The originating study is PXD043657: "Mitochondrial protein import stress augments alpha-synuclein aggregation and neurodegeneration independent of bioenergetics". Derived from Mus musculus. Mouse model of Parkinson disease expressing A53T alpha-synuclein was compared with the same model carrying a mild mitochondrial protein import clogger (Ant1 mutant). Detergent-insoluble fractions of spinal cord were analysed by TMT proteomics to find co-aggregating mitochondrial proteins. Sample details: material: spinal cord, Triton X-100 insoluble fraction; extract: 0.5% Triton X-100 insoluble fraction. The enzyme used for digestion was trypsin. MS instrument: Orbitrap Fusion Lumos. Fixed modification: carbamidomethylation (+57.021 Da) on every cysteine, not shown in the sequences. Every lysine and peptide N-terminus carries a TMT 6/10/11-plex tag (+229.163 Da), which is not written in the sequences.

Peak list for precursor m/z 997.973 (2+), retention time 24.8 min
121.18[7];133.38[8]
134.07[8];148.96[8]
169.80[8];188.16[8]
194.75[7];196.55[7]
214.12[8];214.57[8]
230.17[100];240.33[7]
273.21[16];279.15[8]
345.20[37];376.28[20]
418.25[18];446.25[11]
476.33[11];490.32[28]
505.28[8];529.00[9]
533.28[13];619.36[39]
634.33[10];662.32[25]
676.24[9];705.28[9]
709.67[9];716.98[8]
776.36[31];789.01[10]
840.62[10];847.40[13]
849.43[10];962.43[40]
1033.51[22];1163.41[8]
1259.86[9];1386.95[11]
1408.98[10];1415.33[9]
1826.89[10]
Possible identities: {"DTSENADGQNDENK": 0.99}
Chemical formula: C73[13C]8H129N21[15N]2O35; Share of listed intensity explained: 63%; Cleavages seen: 10 of 13; From protein: Matrin-3 (Matr3, Q8K310); Residues: 756-769; Taxon: Mus musculus; Observed mass: 1993.931 Da; Order taken from the database: G8-D11
Matched peaks: cleaved tag = 230.17; b1 = 345.20; y1 = 376.28; a2 = 418.25; b2 = 446.25; y2 = 490.32; a3 = 505.28; b3 = 533.28; y3 = 619.36; a4 = 634.33; b4 = 662.32; b5 = 776.36; b6 = 847.40; b7 = 962.43; y7 = 1033.51